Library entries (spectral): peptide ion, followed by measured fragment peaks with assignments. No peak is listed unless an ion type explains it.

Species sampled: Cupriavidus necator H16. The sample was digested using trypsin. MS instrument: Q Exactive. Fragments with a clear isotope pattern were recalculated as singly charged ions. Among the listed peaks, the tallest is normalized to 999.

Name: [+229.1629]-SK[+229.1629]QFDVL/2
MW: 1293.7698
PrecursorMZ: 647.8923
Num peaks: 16
120.081 15 imm(F)
230.171 165 whole tag
289.208 12 a1
317.203 21 b1
638.890 18 precursor-H2O^2
674.462 27 b2
774.526 39 a3
802.522 73 b3
921.595 85 a4
949.592 75 b4
978.578 11 y6
1047.591 16 b5-NH3
1064.616 999 b5
1135.691 34 a6
1163.685 83 b6
1294.780 655 precursor
Chance of being right: 0.98

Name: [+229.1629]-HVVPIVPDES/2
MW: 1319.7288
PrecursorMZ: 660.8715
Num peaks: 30
102.056 19 imm(E)
106.051 25 y1
110.072 24 imm(H)
169.135 16 internal VP-CO
183.151 125 internal PI-CO
185.093 194 internal PD-CO
197.130 17 internal VP
211.145 101 internal PI
213.088 542 internal PD
217.083 242 y2-H2O
230.172 429 whole tag
235.094 48 y2
245.078 145 internal DE
310.214 32 internal VPI
332.111 57 y3-H2O
339.236 52 a1
342.132 300 internal PDE
350.121 48 y3
367.231 366 b1
429.164 71 y4-H2O
438.305 70 a2
447.175 299 y4
466.300 554 b2
537.374 81 a3
546.242 17 y5
565.369 999 b3
747.510 111 a5
775.506 354 b5
846.579 77 a6
874.574 153 b6
Chance of being right: 0.99